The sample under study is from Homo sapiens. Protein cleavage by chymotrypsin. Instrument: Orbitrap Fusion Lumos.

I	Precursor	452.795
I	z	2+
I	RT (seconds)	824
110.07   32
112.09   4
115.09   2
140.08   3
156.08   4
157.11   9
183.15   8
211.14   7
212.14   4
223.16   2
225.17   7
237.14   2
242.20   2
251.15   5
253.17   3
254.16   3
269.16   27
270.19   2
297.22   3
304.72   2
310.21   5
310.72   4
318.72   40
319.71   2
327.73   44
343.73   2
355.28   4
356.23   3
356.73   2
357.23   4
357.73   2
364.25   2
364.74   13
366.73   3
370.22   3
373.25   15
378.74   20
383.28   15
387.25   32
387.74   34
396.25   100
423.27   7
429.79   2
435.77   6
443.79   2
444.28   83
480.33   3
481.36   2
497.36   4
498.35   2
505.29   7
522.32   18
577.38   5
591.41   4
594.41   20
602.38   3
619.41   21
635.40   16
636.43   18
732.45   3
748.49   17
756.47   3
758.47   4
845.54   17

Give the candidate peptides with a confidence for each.
RIIPRHL, probability 0.99

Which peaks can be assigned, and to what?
{"444.28": "parent-NH3 2+", "318.72": "b5 2+", "387.25": "b6 2+", "110.07": "Imm-H", "269.16": "y2", "619.41": "b5-NH3", "378.74": "b6-NH3 2+", "522.32": "y4", "636.43": "b5", "748.49": "y6", "635.40": "y5", "383.28": "b3", "183.15": "int(IP-CO)", "505.29": "y4-NH3", "211.14": "int(IP)", "310.21": "b5-NH3 2+", "251.15": "y2-H2O", "112.09": "Imm-R-NH3", "355.28": "a3", "253.17": "b2-NH3", "254.16": "int(PR)", "480.33": "b4", "756.47": "b6-NH3", "242.20": "a2", "270.19": "b2", "443.79": "parent-H2O 2+"}

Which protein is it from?
Histone H2A type 1-A (H2AC1, Q96QV6), residues 78 to 84 (other genes whose proteins hold it: 12).

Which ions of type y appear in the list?
y2, y4, y5 and y6.

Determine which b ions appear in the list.
b2, b3, b4, b5 and b6.